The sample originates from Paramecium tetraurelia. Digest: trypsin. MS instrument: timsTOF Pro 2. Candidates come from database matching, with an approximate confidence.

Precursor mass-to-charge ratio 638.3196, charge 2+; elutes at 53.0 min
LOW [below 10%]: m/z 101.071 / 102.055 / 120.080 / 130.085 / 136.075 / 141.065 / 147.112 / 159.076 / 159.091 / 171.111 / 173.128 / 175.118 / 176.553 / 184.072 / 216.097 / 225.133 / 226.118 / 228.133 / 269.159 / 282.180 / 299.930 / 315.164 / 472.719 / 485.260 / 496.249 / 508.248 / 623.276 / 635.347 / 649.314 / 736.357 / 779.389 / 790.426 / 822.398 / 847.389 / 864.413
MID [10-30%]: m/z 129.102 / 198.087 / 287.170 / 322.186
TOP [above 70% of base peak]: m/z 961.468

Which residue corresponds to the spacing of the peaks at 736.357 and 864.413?
Gap: 128.056 | Match: glutamine (Q) | Residue mass: 128.059

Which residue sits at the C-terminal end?
Arginine, symbol R.

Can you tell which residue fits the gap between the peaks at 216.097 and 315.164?
The observed gap, 99.067, agrees with the residue mass of valine (V), 99.068.

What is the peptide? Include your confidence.
GTGVPQLDADFR, 99%

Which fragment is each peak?
101.071 Q immonium, 120.080 F immonium, 141.065 b(2)-H2O, 159.076 b(2), 175.118 y(1), 198.087 b(3)-H2O, 216.097 b(3), 226.118 int. PQ, 287.170 a(4), 315.164 b(4), 322.186 y(2), 508.248 y(4), 623.276 y(5), 635.347 b(7)-H2O, 736.357 y(6), 822.398 b(9)-NH3, 847.389 y(7)-NH3, 864.413 y(7), 961.468 y(8)